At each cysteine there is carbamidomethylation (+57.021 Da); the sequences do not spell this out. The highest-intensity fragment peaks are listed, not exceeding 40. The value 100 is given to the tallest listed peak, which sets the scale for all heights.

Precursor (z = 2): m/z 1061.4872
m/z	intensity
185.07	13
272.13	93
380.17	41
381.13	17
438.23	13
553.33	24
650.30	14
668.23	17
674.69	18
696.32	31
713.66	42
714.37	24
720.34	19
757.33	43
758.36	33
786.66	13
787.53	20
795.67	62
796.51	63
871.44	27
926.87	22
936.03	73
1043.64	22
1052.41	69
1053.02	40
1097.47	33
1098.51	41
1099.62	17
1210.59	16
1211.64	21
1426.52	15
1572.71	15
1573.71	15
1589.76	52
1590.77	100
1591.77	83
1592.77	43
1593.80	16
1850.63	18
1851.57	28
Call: not identified

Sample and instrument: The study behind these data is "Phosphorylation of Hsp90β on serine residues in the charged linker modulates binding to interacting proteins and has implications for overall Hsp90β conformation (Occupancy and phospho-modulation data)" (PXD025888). Source organism: Homo sapiens. Acquisition instrument: Orbitrap Fusion. Fragment masses are of low resolution, good to about 0.5 m/z.